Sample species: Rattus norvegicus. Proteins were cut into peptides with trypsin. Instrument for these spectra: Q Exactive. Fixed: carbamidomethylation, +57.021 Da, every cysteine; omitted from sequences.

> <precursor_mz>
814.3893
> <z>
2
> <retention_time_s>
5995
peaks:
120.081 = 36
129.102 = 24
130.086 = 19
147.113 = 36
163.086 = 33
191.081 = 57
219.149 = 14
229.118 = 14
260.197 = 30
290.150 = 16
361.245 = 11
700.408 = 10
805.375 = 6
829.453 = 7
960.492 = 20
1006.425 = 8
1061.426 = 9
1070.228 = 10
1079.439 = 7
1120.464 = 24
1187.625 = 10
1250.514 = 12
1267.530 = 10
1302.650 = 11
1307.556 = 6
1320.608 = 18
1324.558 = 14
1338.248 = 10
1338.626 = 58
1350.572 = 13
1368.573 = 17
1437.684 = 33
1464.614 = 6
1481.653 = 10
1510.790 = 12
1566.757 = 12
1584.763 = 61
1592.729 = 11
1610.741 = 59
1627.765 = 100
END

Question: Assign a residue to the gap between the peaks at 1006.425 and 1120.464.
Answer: The separation is 114.039, consistent with asparagine (N) at residue mass 114.043.

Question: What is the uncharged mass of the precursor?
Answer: The neutral mass is 1626.764 Da, from (m/z − 1.00728) × 2.

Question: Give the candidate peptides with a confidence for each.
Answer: [+43.0058]-FVSEDDRNNFTLK, probability 85%; else something else, probability 15%

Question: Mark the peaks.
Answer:
immonium F 120.08
y1-H2O 129.10
y1-NH3 130.09
y1 147.11
a1 163.09
b1 191.08
y2 260.20
b2 290.15
y3 361.25
p-H2O^2+ 805.38
b8 1006.43
b9 1120.46
b10-NH3 1250.51
b10 1267.53
y11-H2O 1320.61
y11 1338.63
b11-H2O 1350.57
b11 1368.57
y12 1437.68
b12 1481.65
p 1627.77